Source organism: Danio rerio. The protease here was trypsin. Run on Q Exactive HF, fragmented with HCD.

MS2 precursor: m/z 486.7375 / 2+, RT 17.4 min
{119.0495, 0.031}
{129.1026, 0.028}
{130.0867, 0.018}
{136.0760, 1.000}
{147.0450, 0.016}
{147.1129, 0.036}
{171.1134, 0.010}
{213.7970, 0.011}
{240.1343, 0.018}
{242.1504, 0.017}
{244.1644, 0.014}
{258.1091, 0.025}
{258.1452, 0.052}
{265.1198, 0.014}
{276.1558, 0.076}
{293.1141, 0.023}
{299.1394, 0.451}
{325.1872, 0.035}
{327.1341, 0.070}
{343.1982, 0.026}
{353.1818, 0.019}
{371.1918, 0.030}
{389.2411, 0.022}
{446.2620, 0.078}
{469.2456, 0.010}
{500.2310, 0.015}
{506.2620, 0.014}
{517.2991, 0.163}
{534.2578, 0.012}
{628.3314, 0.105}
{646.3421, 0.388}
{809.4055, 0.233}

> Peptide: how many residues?
Residue count: 8.

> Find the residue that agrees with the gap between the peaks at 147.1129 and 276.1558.
A residue mass of 129.0426, that of glutamate (E), matches the observed gap of 129.0429.

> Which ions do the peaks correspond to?
y1+ +K at 147.1129; y2+ +E at 276.1558; y3+ +L at 389.2411; y4+ +G at 446.2620; y5+ +A at 517.2991; y6+ +E at 646.3421; y7+ +Y at 809.4055; b2+ +YY at 327.1341; y1-H2O+ at 129.1026; y1-NH3+ at 130.0867; y2-H2O+ at 258.1452; y6-H2O+ at 628.3314; a2+ at 299.1394; int. GL at 171.1134; int. AGL at 242.1504; int. EAG at 258.1091; int. YE-CO at 265.1198; int. YE at 293.1141; int. EAGL at 371.1918; immonium Y at 136.0760

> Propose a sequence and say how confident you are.
YYEAGLEK
Confidence: 0.99
Runners-up: none in contention

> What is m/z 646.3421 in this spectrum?
m/z 646.3421 represents y6+, namely the last 6 residues (EAGLEK), charge 1+.

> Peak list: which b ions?
b2.

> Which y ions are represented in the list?
y1, y2, y3, y4, y5, y6 and y7.

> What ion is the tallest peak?
The signal at m/z 136.0760 corresponds to immonium Y, namely the immonium ion of tyrosine.